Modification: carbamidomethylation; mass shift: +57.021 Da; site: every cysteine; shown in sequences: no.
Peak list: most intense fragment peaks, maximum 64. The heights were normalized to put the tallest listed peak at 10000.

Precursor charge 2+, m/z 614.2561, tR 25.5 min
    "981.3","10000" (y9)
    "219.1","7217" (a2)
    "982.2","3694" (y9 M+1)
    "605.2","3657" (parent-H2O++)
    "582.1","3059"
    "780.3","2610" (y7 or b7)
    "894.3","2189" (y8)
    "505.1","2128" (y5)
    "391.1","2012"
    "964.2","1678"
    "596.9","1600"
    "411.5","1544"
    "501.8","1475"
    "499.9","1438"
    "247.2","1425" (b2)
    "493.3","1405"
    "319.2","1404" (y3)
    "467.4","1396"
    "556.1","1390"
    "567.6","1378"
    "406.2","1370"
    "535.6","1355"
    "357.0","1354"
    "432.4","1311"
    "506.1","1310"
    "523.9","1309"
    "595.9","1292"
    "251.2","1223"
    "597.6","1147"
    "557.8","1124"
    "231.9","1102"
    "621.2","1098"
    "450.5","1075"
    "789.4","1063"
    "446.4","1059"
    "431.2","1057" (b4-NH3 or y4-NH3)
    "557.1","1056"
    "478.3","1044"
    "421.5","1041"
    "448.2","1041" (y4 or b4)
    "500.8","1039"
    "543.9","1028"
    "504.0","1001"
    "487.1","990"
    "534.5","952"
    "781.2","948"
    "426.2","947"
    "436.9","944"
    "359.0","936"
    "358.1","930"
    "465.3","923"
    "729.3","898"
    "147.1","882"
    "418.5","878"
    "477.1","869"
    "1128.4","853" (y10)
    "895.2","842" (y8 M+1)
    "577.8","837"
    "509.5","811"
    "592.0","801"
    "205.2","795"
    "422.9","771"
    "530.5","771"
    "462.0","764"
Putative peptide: VFSNCDGESGR
Conf.: 99%
Other contenders: none
Modifications: only the fixed ones | Monoisotopic mass: 1226.4986 Da | Precursor mass error: -0.8 ppm | Explained intensity: 39% | Bonds covered: 5 of 10 | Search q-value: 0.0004

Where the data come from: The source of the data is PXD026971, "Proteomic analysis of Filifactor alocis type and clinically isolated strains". The sample comes from Filifactor alocis. The digesting enzyme was trypsin. Recorded with HCD fragmentation (instrument: Orbitrap Fusion). The fragment scans are low resolution (about ±0.5 m/z).